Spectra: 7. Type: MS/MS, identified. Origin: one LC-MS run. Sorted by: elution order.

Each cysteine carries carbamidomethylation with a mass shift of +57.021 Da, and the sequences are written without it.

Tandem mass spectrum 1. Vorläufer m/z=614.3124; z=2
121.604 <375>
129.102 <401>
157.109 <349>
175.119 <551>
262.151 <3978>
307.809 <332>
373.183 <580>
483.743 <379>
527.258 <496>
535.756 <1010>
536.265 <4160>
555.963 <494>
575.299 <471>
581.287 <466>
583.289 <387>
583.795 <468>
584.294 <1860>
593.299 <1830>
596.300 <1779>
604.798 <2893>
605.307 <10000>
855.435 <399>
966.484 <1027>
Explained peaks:
175.119,y1
262.151,y2
855.435,y7
373.183,b3
966.484,b8
483.743,b8++
527.258,b9++
157.109,y1-H2O
605.307,prec-H2O++
Candidates:
- SERPQRPDSR (0.90)

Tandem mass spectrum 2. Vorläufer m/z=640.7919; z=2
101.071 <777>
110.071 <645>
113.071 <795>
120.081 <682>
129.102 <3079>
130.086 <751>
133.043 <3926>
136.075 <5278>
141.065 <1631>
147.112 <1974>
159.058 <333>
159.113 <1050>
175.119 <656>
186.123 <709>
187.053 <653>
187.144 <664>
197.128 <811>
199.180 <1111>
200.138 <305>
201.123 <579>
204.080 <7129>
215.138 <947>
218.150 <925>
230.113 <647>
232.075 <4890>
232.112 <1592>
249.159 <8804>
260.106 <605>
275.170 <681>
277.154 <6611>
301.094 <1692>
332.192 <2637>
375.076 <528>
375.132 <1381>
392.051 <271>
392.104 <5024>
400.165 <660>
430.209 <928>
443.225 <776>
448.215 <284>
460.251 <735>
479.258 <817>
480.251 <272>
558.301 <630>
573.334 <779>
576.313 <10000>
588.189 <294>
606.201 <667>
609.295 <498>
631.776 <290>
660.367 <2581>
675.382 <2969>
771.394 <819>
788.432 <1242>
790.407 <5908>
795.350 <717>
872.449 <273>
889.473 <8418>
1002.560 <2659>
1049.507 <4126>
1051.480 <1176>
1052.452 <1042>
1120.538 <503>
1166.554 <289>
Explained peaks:
147.112,y1
218.150,y2
275.170,y3
332.192,y4
479.258,y5
576.313,y6
675.382,y7
790.407,y8
889.473,y9
1049.507,y10
1120.538,y11
232.075,b2
392.104,b3
606.201,b5
129.102,y1-H2O
130.086,y1-NH3
200.138,y2-H2O
201.123,y2-NH3
872.449,y9-NH3
588.189,b5-H2O
133.043,a1
204.080,a2
197.128,int VP
232.112,int CV-CO
260.106,int CV
375.132,int CVD
430.209,int PFGGA
120.081,imm F
Candidates:
- CACVDVPFGGAK (0.99)
Probably mixed in: LYITQSLQNAK, charge 2, m/z 639.86; its peaks: b2 277.154, y4 460.251, y5 573.334, y6 660.367, y9 1002.560

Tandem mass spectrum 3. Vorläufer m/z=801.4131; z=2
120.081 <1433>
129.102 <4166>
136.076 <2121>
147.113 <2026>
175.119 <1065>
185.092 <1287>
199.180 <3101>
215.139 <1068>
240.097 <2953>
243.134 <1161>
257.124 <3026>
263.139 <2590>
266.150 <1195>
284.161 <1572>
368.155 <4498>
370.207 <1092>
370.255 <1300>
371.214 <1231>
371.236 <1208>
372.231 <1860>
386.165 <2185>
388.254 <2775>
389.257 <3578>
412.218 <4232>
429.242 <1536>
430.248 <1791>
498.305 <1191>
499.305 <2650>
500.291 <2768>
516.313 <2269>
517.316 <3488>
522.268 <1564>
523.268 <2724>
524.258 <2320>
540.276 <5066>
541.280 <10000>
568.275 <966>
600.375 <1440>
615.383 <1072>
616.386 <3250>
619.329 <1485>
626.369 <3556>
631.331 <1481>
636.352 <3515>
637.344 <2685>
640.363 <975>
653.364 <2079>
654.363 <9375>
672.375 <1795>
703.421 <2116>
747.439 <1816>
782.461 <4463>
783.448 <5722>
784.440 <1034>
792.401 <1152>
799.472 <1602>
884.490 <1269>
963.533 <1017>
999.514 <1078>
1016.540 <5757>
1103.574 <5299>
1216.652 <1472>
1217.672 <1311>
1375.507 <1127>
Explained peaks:
147.113,y1
600.375,y5
747.439,y6
1016.540,y9
1103.574,y10
1216.652,y11
386.165,b3
129.102,y1-H2O
999.514,y9-NH3
240.097,b2-H2O
368.155,b3-H2O
568.275,b5-H2O
792.401,prec-H2O++
370.207,int QQI
120.081,imm F
Candidates:
- EQQISPGDFPDLKK (0.90)

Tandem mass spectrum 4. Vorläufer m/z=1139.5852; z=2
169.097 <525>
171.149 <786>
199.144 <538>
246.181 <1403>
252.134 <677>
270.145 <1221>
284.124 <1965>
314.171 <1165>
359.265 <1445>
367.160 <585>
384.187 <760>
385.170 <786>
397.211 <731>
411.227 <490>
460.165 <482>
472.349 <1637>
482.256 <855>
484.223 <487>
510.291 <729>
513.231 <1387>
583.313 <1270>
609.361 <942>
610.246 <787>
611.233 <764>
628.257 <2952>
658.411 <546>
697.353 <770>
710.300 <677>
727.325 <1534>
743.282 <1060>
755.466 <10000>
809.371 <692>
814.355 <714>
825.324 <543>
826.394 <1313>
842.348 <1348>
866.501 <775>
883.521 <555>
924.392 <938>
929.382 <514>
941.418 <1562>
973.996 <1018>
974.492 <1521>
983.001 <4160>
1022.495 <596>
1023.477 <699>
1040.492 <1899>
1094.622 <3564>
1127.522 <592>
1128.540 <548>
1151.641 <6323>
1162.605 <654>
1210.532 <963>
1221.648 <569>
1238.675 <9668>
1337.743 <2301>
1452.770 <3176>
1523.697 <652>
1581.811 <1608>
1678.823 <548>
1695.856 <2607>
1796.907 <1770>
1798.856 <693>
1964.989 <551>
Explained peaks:
246.181,y2
359.265,y3
472.349,y4
658.411,y6
755.466,y7
883.521,y8
1094.622,y10
1151.641,y11
1238.675,y12
1337.743,y13
1452.770,y14
1581.811,y15
1695.856,y16
1796.907,y17
1964.989,y19
983.001,y19++
199.144,b2
314.171,b3
411.227,b4
482.256,b5
583.313,b6
697.353,b7
826.394,b8
941.418,b9
1040.492,b10
1127.522,b11
1523.697,b15
866.501,y8-NH3
1221.648,y12-NH3
1678.823,y16-NH3
973.996,y19-H2O++
974.492,y19-NH3++
809.371,b8-NH3
924.392,b9-NH3
171.149,a2
169.097,int PA
252.134,int PAT-H2O
270.145,int PAT
284.124,int DPA
384.187,int PATN
385.170,int DPAT
397.211,int PGEL
460.165,int TNED
510.291,int PGELL
513.231,int PATNE
609.361,int PGELLV
628.257,int PATNED
Candidates:
- VVDPATNEDVSGPNQPGELLVK (0.99)

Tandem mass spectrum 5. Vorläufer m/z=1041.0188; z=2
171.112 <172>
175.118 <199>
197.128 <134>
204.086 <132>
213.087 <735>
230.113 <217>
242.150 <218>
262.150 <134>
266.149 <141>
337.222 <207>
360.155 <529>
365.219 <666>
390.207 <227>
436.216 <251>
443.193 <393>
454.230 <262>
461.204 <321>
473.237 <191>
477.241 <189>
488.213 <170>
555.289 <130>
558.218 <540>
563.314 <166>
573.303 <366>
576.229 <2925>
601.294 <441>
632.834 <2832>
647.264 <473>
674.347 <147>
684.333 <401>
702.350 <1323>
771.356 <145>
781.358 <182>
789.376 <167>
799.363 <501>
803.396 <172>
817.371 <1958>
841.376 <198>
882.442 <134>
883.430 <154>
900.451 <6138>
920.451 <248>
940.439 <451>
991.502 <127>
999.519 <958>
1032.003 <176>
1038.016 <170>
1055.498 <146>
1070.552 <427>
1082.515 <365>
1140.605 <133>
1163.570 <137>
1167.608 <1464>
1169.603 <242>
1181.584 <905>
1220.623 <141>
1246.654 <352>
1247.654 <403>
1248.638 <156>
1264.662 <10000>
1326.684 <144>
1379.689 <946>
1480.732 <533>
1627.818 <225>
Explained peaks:
175.118,y1
262.150,y2
390.207,y4
477.241,y5
803.396,y8
900.451,y9
999.519,y10
1070.552,y11
1167.608,y12
1264.662,y13
632.834,y13++
1480.732,y15
1627.818,y16
920.451,y18++
171.112,b2
242.150,b3
454.230,b5
601.294,b6
702.350,b7
817.371,b8
1082.515,b11
1181.584,b12
1379.689,b14
882.442,y9-H2O
883.430,y9-NH3
1246.654,y13-H2O
1247.654,y13-NH3
436.216,b5-H2O
684.333,b7-H2O
799.363,b8-H2O
1163.570,b12-H2O
573.303,a6
674.347,a7
789.376,a8
1032.003,prec-H2O++
197.128,int VP
213.087,int PD
266.149,int PPA
360.155,int PDF
365.219,int PPAV
461.204,int PDFT
563.314,int PPAVPT
576.229,int PDFTD
Candidates:
- LGAPDFTDPPAVPTPQSGASR (0.99)

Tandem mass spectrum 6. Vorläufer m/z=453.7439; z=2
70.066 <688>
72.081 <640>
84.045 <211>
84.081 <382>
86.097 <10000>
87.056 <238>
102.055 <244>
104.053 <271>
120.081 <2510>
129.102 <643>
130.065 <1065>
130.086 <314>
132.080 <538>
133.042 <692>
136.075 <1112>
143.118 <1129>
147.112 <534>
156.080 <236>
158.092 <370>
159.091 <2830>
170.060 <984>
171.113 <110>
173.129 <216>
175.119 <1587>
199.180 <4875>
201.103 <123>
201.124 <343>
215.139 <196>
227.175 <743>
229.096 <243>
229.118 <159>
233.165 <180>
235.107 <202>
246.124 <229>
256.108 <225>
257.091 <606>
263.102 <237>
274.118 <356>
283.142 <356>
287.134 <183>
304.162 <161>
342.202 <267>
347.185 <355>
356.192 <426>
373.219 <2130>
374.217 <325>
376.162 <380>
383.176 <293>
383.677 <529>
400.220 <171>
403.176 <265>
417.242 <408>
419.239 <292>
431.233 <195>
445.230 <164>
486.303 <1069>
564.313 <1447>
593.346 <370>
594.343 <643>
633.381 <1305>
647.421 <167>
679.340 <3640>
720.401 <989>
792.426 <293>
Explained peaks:
175.119,y1
373.219,y3
486.303,y4
720.401,y6
274.118,b2
158.092,y1-NH3
356.192,y3-NH3
256.108,b2-H2O
403.176,b3-H2O
246.124,a2
445.230,prec-NH3++
235.107,int SF
70.066,imm P
86.097,imm L/I
120.081,imm F
159.091,imm W
Candidates:
- WSFLPTR (0.99)
Probably mixed in: LIDFLER, charge 2, m/z 453.26; its peaks: b2 227.175, y2 304.162, b3 342.202, y3 417.242, y4 564.313, y5 679.340, y6 792.426

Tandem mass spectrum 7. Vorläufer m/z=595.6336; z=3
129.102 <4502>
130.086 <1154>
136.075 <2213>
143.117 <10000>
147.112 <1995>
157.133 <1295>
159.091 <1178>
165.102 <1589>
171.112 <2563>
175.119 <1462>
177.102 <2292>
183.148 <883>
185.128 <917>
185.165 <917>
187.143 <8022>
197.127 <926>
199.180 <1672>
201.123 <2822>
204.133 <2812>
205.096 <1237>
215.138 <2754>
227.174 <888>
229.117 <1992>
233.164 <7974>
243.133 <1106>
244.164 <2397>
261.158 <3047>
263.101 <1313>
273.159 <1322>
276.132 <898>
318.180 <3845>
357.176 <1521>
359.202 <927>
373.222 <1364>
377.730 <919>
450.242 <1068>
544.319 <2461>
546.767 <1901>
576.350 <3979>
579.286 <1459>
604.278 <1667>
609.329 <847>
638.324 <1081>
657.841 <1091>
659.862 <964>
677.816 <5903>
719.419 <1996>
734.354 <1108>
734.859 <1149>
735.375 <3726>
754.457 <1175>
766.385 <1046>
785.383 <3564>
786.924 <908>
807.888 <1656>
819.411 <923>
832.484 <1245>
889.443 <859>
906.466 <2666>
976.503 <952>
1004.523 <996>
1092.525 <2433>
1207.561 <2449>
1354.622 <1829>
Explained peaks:
147.112,y1
204.133,y2
576.350,y5
906.466,y8
1092.525,y10
546.767,y10++
1207.561,y11
604.278,y11++
1354.622,y12
677.816,y12++
734.354,y13++
807.888,y14++
171.112,b2
318.180,b3
129.102,y1-H2O
130.086,y1-NH3
889.443,y8-NH3
143.117,a2
373.222,int PFK
734.859,y13++ isotope
Candidates:
- GIFIFDGESNEPFKGK (0.99)

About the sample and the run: The sample under study is from Nasonia vitripennis. Peptides were produced with trypsin as the protease. Instrument: Q Exactive HF.